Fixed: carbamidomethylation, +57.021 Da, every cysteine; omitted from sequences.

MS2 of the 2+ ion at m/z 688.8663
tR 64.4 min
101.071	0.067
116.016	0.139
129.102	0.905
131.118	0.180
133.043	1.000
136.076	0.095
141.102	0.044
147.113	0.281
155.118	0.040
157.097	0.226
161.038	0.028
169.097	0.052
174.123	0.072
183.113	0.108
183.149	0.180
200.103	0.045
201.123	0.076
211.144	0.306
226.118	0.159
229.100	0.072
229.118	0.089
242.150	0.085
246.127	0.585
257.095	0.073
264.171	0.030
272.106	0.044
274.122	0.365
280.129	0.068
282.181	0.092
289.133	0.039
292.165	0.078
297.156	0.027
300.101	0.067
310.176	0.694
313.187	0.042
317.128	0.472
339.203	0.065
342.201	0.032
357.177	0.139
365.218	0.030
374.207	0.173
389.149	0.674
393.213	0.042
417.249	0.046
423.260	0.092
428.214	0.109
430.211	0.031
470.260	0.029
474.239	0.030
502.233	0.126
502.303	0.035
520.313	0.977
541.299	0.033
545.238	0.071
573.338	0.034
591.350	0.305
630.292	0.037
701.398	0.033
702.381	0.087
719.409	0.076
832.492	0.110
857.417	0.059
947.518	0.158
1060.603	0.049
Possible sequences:
#1 [Carbamyl]-ICLDLQAPLYK - 0.99
Mods: carbamylation on the N-terminus | Error: +0.8 ppm | Bonds covered: 10 of 10 | Protein: Platelet factor 4 (PF4, P02776) | Protein's organism: Homo sapiens | Observed mass: 1375.718 Da
Marked peaks: 133.043 C(cam) immonium, 520.313 y4, 129.102 a1, 310.176 y2, 389.149 internal CLD, 246.127 internal CL-CO, 317.128 b2, 274.122 internal CL, 211.144 internal PL, 591.350 y5, 147.113 y1, 157.097 b1, 183.149 internal PL-CO, 374.207 internal PLY, 947.518 y8, 357.177 internal DLQ, 502.233 internal CLDL, 832.492 y7, 428.214 internal DLQA, 136.076 Y immonium, 282.181 internal APL, 423.260 y3, 229.118 internal LD, 702.381 y6-NH3, 242.150 internal LQ, 292.165 y2-H2O, 719.409 y6, 201.123 internal LD-CO, 545.238 b4, 101.071 Q immonium, 857.417 b7, 169.097 internal AP, 1060.603 y9, 200.103 internal QA, 141.102 internal AP-CO, 313.187 internal LQA, 289.133 a2, 502.303 y4-H2O, 342.201 internal LDL, 430.211 b3, 470.260 internal LDLQ, 297.156 internal QAP

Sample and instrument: In terms of species, the sample is from Homo sapiens. Sample details: clinical group: histologically normal; time: adult; material: platelets; extract: basic reversed-phase peptide fractionation; method: basic reversed-phase fractionation, LTQ Orbitrap Velos; fraction: 16. The protease here was trypsin. Fragmentation technique: HCD.